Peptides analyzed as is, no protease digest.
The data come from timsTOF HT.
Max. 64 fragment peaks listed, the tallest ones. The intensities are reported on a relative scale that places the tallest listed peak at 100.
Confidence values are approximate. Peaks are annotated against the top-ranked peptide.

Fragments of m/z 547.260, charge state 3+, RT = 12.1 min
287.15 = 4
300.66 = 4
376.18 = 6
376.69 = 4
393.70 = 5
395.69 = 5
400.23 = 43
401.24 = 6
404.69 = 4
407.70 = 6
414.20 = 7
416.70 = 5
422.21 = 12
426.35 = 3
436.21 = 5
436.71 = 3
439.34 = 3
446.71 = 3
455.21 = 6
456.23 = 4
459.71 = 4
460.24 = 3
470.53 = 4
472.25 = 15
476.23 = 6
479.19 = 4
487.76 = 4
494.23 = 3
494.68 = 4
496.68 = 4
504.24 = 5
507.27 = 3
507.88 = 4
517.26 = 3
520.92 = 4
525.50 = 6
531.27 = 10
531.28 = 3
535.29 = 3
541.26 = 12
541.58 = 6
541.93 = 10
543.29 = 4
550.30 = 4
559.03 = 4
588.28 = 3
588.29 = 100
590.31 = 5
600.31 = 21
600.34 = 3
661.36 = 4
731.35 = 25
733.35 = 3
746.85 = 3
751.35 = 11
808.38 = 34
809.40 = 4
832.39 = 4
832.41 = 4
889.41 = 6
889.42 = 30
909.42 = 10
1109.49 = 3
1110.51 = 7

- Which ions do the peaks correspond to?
  y3 at 400.23, y4 at 531.27, y5 at 588.29, y6 at 751.35, y6++ at 376.18, y7 at 808.38, y7++ at 404.69, y8 at 909.42, y8++ at 455.21, b5 at 472.25, b6 at 543.29, b7 at 600.31, b7++ at 300.66, b8 at 731.35, b9 at 832.39, b9++ at 416.70, b10 at 889.42, b12 at 1109.49, b9-H2O++ at 407.70, b10-H2O++ at 436.21, b10-NH3++ at 436.71, p-H2O+++ at 541.26, p-NH3+++ at 541.58

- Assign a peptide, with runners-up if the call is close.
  {"KGASQAGMTGYGMPRQ": "99%"}

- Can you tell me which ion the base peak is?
  You are looking at y5 at m/z 588.29, which corresponds to the last 5 residues (GMPRQ), charge 1+.